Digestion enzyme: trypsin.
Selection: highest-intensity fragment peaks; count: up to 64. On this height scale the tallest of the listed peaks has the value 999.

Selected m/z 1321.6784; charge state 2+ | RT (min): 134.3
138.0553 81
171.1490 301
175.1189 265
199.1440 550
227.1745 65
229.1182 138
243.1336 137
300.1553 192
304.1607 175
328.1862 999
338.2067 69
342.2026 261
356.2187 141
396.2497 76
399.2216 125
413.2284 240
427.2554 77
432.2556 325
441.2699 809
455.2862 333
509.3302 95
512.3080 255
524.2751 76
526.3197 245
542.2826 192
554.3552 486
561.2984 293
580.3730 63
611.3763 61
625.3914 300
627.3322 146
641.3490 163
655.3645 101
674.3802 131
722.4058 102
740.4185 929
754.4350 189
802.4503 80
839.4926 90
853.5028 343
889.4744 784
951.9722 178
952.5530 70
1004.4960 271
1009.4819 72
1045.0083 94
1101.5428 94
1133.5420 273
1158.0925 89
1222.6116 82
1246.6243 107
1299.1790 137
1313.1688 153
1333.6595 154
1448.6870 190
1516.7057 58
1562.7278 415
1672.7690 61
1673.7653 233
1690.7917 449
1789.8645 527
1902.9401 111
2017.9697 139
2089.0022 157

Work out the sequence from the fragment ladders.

Precursor (2+) at m/z 1321.6784: neutral mass 2641.342 Da.

y-ion ladder, read starting at the C-terminus, from H2O plus a proton (19.018):
y1 175.1189: +156.1011 = R
y2 304.1607: +129.0418 = E
y3 432.2556: +128.0949 = K
y4 561.2984: +129.0428 = E
y5 674.3802: +113.0818 = L/I
y7 889.4744: +215.0942 = a mass that would fit N + T, or Q + S
y8 1004.4960: +115.0216 = D
y9 1133.5420: +129.0460 = E
y10 1246.6243: +113.0823 = L/I
y11 1333.6595: +87.0352 = S
y12 1448.6870: +115.0275 = a mass that would fit D
y13 1562.7278: +114.0408 = N
y14 1690.7917: +128.0639 = Q
y15 1789.8645: +99.0728 = V
y16 1902.9401: +113.0756 = L/I
y17 2017.9697: +115.0296 = D
y18 2089.0022: +71.0325 = A
Subtract the last y ion from the whole peptide (MH+): 553.35 = an unassigned stretch

The b ladder begins at 1.007 (a proton) and is read from the N-terminus:
b2 199.1440: +198.1367 = a mass that would fit V + V
b3 328.1862: +129.0422 = E
b4 441.2699: +113.0837 = L/I
b5 554.3552: +113.0853 = L/I
b6 625.3914: +71.0362 = A
b7 740.4185: +115.0271 = D
b8 853.5028: +113.0843 = L/I

Result: (198.1367 Da)ELLADLVQN(115.0275 Da)SLED(215.0942 Da)LEKER, incomplete where a mass is shown. Leu and Ile weigh the same, so both are written L.

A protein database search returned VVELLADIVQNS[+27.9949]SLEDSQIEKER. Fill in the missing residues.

Gap 198.1367 -> VV (198.137)
Gap 115.0275 -> S[+27.9949] (115.027)
Gap 215.0942 -> SQ (215.091)
Whole peptide: calculated 2641.345 Da, measured 2641.342.

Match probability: 85%
Annotated peaks:
a2: 171.1490
y1: 175.1189
b2: 199.1440
internal-LL: 227.1745
internal-VE: 229.1182
internal-EL: 243.1336
internal-LAD: 300.1553
y2: 304.1607
b3: 328.1862
internal-ELL-H2O: 338.2067
internal-VEL: 342.2026
internal-ELL: 356.2187
internal-ADIV: 399.2216
internal-ELLA: 427.2554
y3: 432.2556
b4: 441.2699
internal-VELL: 455.2862
b5: 554.3552
y4: 561.2984
b6: 625.3914
y5: 674.3802
b7-H2O: 722.4058
b7: 740.4185
b8: 853.5028
y7: 889.4744
y16²⁺: 951.9722
y8: 1004.4960
y17²⁺: 1009.4819
y18²⁺: 1045.0083
y19²⁺: 1101.5428
y9: 1133.5420
y20²⁺: 1158.0925
y21²⁺: 1222.6116
y10: 1246.6243
prec-NH3²⁺: 1313.1688
y11: 1333.6595
y12: 1448.6870
y13: 1562.7278
y14-H2O: 1672.7690
y14-NH3: 1673.7653
y14: 1690.7917
y15: 1789.8645
y16: 1902.9401
y17: 2017.9697
y18: 2089.0022